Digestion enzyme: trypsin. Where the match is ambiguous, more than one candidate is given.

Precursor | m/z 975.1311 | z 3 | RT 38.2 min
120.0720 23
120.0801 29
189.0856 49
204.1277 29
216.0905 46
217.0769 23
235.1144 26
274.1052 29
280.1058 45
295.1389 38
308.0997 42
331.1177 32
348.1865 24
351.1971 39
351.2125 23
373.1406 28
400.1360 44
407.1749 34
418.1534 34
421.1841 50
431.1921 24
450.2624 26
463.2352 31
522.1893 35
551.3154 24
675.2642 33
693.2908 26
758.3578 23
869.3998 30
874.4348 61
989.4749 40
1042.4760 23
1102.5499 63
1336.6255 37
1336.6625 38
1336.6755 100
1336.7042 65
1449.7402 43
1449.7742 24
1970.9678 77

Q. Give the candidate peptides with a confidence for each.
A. DTGGSQFFLC(cam)FVDLPHLDGEHTVFGK (confidence 0.99)

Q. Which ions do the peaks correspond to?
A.
* 1970.9678 = y(17)
* 1102.5499 = y(10)
* 874.4348 = y(8)
* 421.1841 = int(FLC(cam))
* 189.0856 = a(2)
* 280.1058 = int(C(cam)F-CO)
* 400.1360 = b(5)-H2O
* 1449.7402 = y(13)
* 308.0997 = int(C(cam)F)
* 989.4749 = y(9)
* 351.1971 = y(3)
* 295.1389 = int(FF)
* 1336.6625 = y(12)
* 418.1534 = b(5)
* 407.1749 = int(C(cam)FV)
* 675.2642 = b(7)-H2O
* 331.1177 = b(4)
* 204.1277 = y(2)
* 274.1052 = b(3)
* 120.0801 = imm. F
* 693.2908 = b(7)
* 450.2624 = y(4)
* 235.1144 = int(PH)
* 348.1865 = int(TVF)
* 551.3154 = y(5)
* 1042.4760 = y(18)²⁺
* 217.0769 = b(2)

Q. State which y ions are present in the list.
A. y2, y3, y4, y5, y8, y9, y10, y12, y13, y17 and y18.

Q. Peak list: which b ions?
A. b2, b3, b4, b5 and b7.

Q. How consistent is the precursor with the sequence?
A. Error +2.3 ppm vs. calculated m/z 975.1288.